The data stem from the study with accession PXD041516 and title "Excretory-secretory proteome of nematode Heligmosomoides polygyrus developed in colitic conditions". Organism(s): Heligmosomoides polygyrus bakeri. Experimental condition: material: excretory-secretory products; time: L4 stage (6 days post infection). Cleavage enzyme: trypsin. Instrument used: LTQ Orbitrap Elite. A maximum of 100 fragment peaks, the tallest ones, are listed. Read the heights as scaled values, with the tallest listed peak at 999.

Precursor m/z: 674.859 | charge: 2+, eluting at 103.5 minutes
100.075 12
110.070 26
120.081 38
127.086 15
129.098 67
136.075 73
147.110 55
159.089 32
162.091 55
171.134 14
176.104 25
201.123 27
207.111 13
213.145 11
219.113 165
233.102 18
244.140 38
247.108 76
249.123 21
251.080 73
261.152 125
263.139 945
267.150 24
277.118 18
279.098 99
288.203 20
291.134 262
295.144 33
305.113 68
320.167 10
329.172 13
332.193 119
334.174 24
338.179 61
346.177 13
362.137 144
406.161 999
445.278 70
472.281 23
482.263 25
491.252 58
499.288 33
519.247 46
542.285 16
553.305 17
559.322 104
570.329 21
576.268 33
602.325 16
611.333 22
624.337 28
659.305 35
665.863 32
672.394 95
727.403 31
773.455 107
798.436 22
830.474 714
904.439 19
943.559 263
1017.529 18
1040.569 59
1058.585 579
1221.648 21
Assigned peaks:
100.075: a1
136.075: imm. Y
261.152: y2
263.139: a2
279.098: internal-YD
291.134: b2
332.193: y3
406.161: b3
445.278: y4
472.281: y9²⁺
491.252: a4
519.247: b4
559.322: y5
576.268: b5
602.325: y11-H2O²⁺
611.333: y11²⁺
659.305: b6-H2O
665.863: precursor-H2O²⁺
773.455: y7
830.474: y8
904.439: b8
943.559: y9
1017.529: b9
1040.569: y10-H2O
1058.585: y10
1221.648: y11
Call: (+26.02)-TYDIGTLNLANK
Match confidence: 0.75
Close rivals: something unlisted (0.25)
Observed mass: 1347.703 Da